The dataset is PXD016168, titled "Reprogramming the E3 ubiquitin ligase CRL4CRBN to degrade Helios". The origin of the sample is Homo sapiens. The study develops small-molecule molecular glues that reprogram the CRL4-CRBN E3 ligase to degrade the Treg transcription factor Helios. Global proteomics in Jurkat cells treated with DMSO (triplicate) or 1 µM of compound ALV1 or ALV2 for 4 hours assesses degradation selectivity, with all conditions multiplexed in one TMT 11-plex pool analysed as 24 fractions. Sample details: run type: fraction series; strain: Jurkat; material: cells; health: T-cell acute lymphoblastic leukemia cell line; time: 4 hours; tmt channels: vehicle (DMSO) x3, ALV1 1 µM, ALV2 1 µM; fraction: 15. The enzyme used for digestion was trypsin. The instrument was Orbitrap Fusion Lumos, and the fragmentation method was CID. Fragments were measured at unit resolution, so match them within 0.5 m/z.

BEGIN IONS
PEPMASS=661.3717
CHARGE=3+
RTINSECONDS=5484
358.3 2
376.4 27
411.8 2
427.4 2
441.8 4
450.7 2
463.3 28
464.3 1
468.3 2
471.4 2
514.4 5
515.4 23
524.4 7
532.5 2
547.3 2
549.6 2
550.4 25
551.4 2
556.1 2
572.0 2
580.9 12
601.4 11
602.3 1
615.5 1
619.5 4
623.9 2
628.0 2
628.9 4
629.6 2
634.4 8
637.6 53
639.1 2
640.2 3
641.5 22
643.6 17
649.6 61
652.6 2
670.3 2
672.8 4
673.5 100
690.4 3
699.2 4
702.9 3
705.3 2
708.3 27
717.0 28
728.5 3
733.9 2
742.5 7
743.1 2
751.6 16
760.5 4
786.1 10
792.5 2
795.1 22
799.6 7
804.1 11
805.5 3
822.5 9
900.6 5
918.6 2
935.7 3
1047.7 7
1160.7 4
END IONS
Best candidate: (+229.16)-QLGISATM(+15.99)LNASSSK(+229.16) (near certain)
Mods: a TMT 6/10/11-plex tag on the N-terminus, oxidation on M8 and a TMT 6/10/11-plex tag on K15; Molecular formula: C78[13C]8H150N20[15N]2O28S; Calculated monoisotopic mass: 1981.0920 Da; Error: +0.7 ppm; Share of listed intensity explained: 68%; Cleavages seen: 11 of 14; From protein: ATP-dependent DNA helicase Q1 (RECQL, P46063); Observed mass: 1981.093 Da; Order not shown by the fragments: Q1-L2, G3-I4, N10-A11
Matched peaks: y(1) (376.4) | y(2) (463.3) | y(3) (550.4) | y(6) (822.5) | y(7) (935.7) | y(10)++ (628.0) | b(2) (471.4) | b(4) (641.5) | b(5) (728.5) | b(6) (799.6) | b(7) (900.6) | b(8) (1047.7) | b(8)++ (524.4) | b(9) (1160.7) | b(9)++ (580.9) | b(11)++ (673.5) | b(12)++ (717.0) | b(13)++ (760.5) | y(5)-H2O (690.4) | y(6)-NH3 (805.5) | b(7)-H2O++ (441.8) | b(8)-H2O++ (515.4) | b(10)-H2O++ (628.9) | b(13)-H2O++ (751.6) | b(14)-H2O++ (795.1) | y(4) or b(10)++ (637.6) | b(14)++ or y(14)-H2O++ (804.1) | y(2) iso1 (464.3) | y(3) iso1 (551.4)